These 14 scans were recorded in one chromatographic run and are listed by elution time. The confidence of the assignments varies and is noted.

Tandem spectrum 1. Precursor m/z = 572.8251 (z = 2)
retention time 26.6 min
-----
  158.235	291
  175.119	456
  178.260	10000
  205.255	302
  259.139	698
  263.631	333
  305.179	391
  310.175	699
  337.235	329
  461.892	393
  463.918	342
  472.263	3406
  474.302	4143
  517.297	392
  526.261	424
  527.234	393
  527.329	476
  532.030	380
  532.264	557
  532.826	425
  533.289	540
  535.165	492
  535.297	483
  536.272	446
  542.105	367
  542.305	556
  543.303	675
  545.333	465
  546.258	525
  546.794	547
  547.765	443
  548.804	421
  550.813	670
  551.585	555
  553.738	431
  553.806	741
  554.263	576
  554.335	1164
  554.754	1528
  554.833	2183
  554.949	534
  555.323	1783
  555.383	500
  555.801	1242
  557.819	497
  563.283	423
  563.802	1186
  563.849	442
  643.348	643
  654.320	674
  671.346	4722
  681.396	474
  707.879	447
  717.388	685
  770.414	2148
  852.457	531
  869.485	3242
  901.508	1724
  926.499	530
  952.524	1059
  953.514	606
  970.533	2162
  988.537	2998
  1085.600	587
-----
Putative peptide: RSAINEVVTR
How sure: secure, 99%
Theoretical neutral mass: 1143.6360 Da
Bonds covered: 8 of 9
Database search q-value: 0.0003
From protein: Large ribosomal subunit protein eL31 (RPL31, P62899)
Position in protein: 14-23
Peak labels: y1 = 175.119 | y2-17 = 259.139 | y4 = 474.302 | b5 = 542.305 | a6 = 643.348 | b6-17 = 654.320 | b6 = 671.346 | y6 = 717.388 | b7 = 770.414 | b8-17 = 852.457 | b8 = 869.485 | y8 = 901.508 | b9-18 = 952.524 | b9-17 = 953.514 | b9 = 970.533 | y9 = 988.537

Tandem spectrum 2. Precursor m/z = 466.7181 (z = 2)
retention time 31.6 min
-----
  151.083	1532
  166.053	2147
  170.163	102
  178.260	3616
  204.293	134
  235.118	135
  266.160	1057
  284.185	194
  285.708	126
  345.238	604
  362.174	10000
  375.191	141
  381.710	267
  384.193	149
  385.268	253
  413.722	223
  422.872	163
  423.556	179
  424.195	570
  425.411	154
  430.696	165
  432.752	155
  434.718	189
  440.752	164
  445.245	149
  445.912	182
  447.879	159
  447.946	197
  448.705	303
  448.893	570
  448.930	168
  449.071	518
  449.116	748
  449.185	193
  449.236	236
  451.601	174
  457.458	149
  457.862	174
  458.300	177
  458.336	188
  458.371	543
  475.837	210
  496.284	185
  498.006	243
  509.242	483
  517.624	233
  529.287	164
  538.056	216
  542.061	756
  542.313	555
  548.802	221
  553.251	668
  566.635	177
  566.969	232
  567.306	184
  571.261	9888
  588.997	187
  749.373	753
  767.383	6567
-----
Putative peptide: HAGGTFPVM[Oxidation]
How sure: probable, 90%
Theoretical neutral mass: 931.4222 Da
Bonds covered: 3 of 8
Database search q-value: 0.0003
From protein: Fibrocystin-L (PKHD1L1, Q86WI1)
Position in protein: 1972-1980
Peak labels: y1 = 166.053 | y3 = 362.174 | b8-18^2 = 375.191 | b8^2 = 384.193 | b5 = 424.195 | precursor-64^2 = 434.718 | y4-64 = 445.245 | y4 = 509.242 | b6-18 = 553.251 | b6 = 571.261 | b8-18 = 749.373 | b8 = 767.383

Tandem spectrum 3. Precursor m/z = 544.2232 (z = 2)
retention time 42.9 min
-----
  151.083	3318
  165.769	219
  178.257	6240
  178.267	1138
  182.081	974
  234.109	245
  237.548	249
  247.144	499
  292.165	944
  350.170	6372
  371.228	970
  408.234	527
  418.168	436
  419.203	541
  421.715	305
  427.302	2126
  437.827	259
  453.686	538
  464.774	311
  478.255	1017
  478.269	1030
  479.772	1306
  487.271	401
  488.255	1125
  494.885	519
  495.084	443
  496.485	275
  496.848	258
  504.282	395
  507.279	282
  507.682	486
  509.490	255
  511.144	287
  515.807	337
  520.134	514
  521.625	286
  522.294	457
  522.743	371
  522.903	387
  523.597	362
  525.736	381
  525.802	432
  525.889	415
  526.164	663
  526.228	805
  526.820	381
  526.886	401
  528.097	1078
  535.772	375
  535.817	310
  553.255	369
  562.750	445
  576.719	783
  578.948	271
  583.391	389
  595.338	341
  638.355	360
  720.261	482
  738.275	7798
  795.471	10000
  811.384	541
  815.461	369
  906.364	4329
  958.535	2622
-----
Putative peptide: M[Oxidation]PADSGYPAY
How sure: uncertain, 60%
Peak labels: y1 = 182.081 | y3 = 350.170 | b7-18 = 720.261 | b7 = 738.275 | b9 = 906.364

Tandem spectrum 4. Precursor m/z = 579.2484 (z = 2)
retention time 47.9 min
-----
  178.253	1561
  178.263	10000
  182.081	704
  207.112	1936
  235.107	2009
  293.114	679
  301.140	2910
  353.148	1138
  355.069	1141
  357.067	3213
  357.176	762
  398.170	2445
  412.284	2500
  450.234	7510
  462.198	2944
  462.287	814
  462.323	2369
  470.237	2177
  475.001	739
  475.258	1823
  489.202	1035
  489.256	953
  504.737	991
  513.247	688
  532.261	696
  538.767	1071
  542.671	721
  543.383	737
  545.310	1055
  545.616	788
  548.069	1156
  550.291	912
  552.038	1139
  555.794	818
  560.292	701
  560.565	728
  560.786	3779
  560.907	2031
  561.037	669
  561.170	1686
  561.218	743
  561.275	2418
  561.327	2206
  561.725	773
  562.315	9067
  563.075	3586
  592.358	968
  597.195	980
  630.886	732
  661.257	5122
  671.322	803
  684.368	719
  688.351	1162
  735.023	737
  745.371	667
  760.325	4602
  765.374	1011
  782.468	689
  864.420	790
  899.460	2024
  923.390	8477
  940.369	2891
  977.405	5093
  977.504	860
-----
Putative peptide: YAYVDQHDF
How sure: probable, 90%
Theoretical neutral mass: 1156.4825 Da
Bonds covered: 3 of 8
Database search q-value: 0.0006
From protein: Brefeldin A-inhibited guanine nucleotide-exchange protein 1 (ARFGEF1, Q9Y6D6)
Position in protein: 764-772
Peak labels: a2 = 207.112 | b2 = 235.107 | b3 = 398.170 | y7^2 = 462.198 | y8-17^2 = 489.202 | y5 = 661.257 | y6 = 760.325 | y7 = 923.390 | y8-17 = 977.405

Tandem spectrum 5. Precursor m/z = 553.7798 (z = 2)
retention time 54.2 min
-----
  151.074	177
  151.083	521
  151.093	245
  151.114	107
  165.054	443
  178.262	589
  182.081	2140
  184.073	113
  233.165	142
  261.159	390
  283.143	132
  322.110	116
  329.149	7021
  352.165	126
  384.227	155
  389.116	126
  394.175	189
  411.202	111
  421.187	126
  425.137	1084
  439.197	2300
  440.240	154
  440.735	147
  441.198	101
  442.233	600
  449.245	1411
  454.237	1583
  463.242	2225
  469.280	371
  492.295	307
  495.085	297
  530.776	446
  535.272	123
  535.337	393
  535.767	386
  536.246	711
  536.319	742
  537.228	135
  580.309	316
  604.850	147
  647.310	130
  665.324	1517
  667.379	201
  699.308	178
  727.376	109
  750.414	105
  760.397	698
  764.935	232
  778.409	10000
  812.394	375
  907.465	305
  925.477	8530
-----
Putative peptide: TPHSEIIFY
How sure: probable, 90%
Theoretical neutral mass: 1105.5444 Da
Bonds covered: 3 of 8
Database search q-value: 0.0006
From protein: Set1/Ash2 histone methyltransferase complex subunit ASH2 (ASH2L, Q9UBL3)
Position in protein: 536-544
Peak labels: y1 = 182.081 | int IF-28 = 233.165 | int IF = 261.159 | y2 = 329.149 | y3 = 442.233 | b8-18^2 = 454.237 | b8^2 = 463.242 | b6-18 = 647.310 | b6 = 665.324 | a7 = 750.414 | b7-18 = 760.397 | b7 = 778.409 | b8-18 = 907.465 | b8 = 925.477

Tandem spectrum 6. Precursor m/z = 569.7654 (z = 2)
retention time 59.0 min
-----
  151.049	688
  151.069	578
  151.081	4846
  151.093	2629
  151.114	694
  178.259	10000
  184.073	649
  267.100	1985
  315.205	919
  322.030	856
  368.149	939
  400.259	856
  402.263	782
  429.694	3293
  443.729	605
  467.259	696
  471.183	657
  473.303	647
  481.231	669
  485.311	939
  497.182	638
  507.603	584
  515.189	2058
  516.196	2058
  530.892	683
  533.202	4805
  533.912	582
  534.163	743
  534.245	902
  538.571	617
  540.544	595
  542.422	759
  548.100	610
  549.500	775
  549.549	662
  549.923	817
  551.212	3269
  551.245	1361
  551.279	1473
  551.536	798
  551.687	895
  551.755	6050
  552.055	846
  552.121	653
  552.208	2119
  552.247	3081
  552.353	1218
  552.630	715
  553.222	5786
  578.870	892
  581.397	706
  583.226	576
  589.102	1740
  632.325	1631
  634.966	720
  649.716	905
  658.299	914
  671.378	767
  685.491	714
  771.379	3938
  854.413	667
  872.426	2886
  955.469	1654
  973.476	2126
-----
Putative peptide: FPHFEITTM[Oxidation]
How sure: secure, 99%
Theoretical neutral mass: 1137.5165 Da
Bonds covered: 4 of 8
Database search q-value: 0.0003
From protein: BCL-6 corepressor-like protein 1 (BCORL1, Q5H9F3)
Position in protein: 1717-1725
Peak labels: y2 = 267.100 | y3 = 368.149 | y4 = 481.231 | b5 = 658.299 | b6 = 771.379 | b7-18 = 854.413 | b7 = 872.426 | b8-18 = 955.469 | b8 = 973.476

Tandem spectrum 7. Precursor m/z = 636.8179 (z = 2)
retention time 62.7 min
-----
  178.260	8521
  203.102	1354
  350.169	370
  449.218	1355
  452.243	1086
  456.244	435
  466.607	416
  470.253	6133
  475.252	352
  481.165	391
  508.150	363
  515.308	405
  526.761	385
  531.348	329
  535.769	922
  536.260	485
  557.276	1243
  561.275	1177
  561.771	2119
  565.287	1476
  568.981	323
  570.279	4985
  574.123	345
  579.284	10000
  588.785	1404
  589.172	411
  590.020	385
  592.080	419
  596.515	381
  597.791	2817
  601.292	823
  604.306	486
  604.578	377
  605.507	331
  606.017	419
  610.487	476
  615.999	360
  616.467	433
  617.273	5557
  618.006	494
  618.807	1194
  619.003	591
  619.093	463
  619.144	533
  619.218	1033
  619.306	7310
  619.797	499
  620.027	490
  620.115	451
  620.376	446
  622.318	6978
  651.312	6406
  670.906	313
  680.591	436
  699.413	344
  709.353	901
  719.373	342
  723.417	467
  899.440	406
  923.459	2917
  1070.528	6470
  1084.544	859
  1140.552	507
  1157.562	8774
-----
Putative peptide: STGKTFPGFFSP
How sure: secure, 99%
Theoretical neutral mass: 1271.6186 Da
Bonds covered: 7 of 11
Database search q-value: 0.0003
From protein: Fibrinogen alpha chain (FGA, P02671)
Position in protein: 524-535
Peak labels: y2 = 203.102 | y3 = 350.169 | int FPGF = 449.218 | b5 = 475.252 | b10-18^2 = 526.761 | b10^2 = 535.769 | b11-18^2 = 570.279 | b11^2 = 579.284 | b6-18 = 604.306 | b6 = 622.318 | y6 = 651.312 | b7 = 719.373 | b9 = 923.459 | b10 = 1070.528 | y10 = 1084.544 | b11 = 1157.562

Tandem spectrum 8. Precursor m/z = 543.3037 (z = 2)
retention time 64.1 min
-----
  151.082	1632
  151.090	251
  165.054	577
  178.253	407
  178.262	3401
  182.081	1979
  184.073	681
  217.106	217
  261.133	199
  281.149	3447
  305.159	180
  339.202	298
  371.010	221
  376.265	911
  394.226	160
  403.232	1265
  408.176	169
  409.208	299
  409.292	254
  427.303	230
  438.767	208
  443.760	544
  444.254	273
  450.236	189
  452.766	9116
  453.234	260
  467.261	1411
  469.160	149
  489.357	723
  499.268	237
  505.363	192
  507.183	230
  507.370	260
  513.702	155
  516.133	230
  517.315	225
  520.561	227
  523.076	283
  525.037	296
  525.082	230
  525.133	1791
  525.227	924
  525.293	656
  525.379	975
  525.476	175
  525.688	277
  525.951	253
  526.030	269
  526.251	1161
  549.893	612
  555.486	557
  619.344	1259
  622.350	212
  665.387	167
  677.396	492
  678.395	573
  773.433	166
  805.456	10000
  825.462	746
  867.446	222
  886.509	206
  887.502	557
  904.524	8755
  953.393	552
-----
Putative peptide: QPLQPLQVY
How sure: secure, 99%
Theoretical neutral mass: 1084.5917 Da
Bonds covered: 5 of 8
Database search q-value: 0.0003
From protein: Histone deacetylase 5 (HDAC5, Q9UQL6)
Position in protein: 634-642
Peak labels: y1 = 182.081 | y2 = 281.149 | b3 = 339.202 | y3 = 409.208 | b4-17 = 450.236 | b4 = 467.261 | y5 = 619.344 | b6 = 677.396 | b7 = 805.456 | b8-18 = 886.509 | b8-17 = 887.502 | b8 = 904.524

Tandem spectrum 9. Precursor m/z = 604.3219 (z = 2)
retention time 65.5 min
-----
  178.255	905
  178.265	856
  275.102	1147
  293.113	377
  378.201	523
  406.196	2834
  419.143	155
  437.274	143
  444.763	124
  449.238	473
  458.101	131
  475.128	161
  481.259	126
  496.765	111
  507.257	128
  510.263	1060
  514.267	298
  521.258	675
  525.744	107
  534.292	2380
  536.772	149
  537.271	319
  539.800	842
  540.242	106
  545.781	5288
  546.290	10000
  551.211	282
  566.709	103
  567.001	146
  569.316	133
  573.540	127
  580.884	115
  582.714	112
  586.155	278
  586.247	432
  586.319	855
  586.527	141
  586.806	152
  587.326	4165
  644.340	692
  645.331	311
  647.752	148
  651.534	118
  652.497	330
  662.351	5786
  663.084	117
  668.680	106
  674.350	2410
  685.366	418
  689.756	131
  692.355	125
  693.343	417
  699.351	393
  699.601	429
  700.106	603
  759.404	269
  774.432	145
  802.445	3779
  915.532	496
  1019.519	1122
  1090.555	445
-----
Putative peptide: YELKQREEL
How sure: uncertain, 60%
Also possible: EYLKQREEL - outside chance, 25%
Peak labels (best match): b2-18 = 275.102 | b2 = 293.113 | a3 = 378.201 | b3 = 406.196 | y8-17^2 = 514.267 | b4 = 534.292 | y4 = 546.290 | b5-18 = 644.340 | b5-17 = 645.331 | b5 = 662.351 | y5 = 674.350 | y6 = 802.445 | y7 = 915.532

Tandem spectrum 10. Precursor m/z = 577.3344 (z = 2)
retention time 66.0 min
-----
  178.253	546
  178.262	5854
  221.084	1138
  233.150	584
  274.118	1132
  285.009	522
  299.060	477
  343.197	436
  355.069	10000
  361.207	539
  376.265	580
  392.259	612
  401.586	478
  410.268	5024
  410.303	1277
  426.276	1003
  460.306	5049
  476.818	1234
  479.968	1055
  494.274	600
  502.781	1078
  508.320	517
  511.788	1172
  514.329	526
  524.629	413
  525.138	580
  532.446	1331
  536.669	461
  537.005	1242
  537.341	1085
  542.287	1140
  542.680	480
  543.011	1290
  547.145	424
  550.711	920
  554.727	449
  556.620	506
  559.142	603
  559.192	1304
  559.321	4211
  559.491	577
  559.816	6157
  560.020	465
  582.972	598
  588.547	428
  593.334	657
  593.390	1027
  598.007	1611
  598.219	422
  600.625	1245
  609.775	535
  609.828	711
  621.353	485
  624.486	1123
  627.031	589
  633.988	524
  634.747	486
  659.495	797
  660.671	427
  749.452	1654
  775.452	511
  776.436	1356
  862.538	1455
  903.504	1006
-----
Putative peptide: QYIKFLQTI
How sure: probable, 90%
Theoretical neutral mass: 1152.6543 Da
Bonds covered: 6 of 8
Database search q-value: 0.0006
From protein: Inositol 1,4,5-trisphosphate-gated calcium channel ITPR1 (ITPR1, Q14643)
Position in protein: 1317-1325
Peak labels: y2 = 233.150 | b2-18 = 274.118 | y3-18 = 343.197 | y3 = 361.207 | b8-18^2 = 502.781 | b8^2 = 511.788 | y5 = 621.353 | y6 = 749.452 | b6-18 = 775.452 | b6-17 = 776.436 | y7 = 862.538 | b7-18 = 903.504

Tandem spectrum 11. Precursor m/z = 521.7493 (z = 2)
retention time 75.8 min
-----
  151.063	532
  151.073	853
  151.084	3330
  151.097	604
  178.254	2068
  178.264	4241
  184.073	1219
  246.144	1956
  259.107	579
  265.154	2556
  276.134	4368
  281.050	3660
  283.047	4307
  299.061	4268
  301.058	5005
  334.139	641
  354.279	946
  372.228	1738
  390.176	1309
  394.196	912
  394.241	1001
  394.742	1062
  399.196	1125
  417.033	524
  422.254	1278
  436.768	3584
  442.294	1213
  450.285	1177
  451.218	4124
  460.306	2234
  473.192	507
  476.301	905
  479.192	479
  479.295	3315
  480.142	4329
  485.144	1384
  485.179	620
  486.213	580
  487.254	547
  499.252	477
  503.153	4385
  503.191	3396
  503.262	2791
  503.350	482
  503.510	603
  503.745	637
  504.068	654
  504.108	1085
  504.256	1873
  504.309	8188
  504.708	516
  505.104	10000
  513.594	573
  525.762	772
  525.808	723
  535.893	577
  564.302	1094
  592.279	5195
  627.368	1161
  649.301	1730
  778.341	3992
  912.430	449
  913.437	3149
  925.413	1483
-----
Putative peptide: FSPM[Oxidation]LGEFV
How sure: secure, 99%
Theoretical neutral mass: 1041.4841 Da
Bonds covered: 5 of 8
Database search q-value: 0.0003
From protein: Fibrinogen alpha chain (FGA, P02671)
Position in protein: 533-541
Peak labels: y2 = 265.154 | y3 = 394.196 | y4 = 451.218 | b4 = 479.192 | y5 = 564.302 | b5 = 592.279 | b6 = 649.301 | b7 = 778.341 | b8 = 925.413

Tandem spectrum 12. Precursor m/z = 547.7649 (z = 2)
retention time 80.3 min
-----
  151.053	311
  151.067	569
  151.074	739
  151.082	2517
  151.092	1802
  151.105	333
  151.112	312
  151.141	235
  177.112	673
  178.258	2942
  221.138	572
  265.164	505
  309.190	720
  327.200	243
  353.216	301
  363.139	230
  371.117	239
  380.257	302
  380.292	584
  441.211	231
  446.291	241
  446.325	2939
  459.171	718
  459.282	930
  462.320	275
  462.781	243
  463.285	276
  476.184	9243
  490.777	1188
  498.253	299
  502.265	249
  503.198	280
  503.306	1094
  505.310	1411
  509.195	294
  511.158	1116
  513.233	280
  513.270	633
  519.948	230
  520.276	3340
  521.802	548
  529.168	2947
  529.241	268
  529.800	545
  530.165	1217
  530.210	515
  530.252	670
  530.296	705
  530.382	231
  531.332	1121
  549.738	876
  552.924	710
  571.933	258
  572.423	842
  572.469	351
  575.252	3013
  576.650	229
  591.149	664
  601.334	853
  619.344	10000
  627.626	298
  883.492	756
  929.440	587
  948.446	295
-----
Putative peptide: SYVGLVYM[Oxidation]F
How sure: probable, 90%
Theoretical neutral mass: 1093.5154 Da
Bonds covered: 3 of 8
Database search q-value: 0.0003
From protein: Transmembrane protein 104 (TMEM104, Q8NE00)
Position in protein: 14-22
Peak labels: y3 = 476.184 | b5-18 = 502.265 | b5 = 520.276 | y4 = 575.252 | b6-18 = 601.334 | b6 = 619.344 | b8 = 929.440

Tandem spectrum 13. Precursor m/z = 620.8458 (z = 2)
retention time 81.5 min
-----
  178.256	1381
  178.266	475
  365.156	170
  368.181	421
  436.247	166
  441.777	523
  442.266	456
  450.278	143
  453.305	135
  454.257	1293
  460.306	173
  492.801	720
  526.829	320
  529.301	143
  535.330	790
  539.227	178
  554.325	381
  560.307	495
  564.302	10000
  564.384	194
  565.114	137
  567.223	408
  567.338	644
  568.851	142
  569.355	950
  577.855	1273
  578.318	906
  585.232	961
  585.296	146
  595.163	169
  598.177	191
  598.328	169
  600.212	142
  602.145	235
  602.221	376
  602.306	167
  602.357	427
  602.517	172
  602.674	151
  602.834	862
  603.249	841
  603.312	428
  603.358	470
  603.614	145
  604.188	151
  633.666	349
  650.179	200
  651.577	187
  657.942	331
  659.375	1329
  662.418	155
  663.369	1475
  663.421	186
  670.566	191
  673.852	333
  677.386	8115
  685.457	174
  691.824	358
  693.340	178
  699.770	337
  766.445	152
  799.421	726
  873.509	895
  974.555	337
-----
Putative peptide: TLVTYVPVTTF
How sure: probable, 90%
Theoretical neutral mass: 1239.6751 Da
Bonds covered: 4 of 10
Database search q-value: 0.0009
From protein: Large ribosomal subunit protein eL31 (RPL31, P62899)
Position in protein: 104-114
Peak labels: y3 = 368.181 | b5-18 = 560.307 | y5 = 564.302 | b5 = 578.318 | b6-18 = 659.375 | y6 = 663.369 | b6 = 677.386 | b8 = 873.509 | b9 = 974.555

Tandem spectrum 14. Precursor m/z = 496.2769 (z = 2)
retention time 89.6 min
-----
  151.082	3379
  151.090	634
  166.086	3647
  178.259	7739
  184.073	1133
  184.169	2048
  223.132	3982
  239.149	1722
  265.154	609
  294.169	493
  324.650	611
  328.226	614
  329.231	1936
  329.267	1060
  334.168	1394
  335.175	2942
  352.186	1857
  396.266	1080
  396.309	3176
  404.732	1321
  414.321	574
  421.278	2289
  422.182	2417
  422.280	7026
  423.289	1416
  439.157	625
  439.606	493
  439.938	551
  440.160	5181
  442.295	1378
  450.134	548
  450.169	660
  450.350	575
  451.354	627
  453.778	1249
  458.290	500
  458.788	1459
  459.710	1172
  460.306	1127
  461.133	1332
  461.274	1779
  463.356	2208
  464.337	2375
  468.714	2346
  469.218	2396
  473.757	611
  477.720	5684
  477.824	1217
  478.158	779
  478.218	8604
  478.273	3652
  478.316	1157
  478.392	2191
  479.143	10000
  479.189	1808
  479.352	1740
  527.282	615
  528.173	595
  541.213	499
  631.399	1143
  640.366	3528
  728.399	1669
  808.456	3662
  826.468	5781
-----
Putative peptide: NAILDLSVF
How sure: probable, 90%
Theoretical neutral mass: 990.5386 Da
Bonds covered: 4 of 8
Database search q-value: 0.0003
From protein: RNA-binding protein 43 (RBM43, Q6ZSC3)
Position in protein: 111-119
Peak labels: y1 = 166.086 | y2 = 265.154 | y3 = 352.186 | b5 = 527.282 | b6 = 640.366 | b8-18 = 808.456 | b8 = 826.468

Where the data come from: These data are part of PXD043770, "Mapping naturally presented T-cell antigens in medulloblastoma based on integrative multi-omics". The analysed material came from Homo sapiens. Recorded for this sample: material: brain tumor tissue; clinical group: medulloblastoma; extract: HLA class I immunoprecipitation (W6/32). Sample preparation did not include digestion with a protease. Spectra were recorded on Orbitrap Fusion Lumos using CID fragmentation.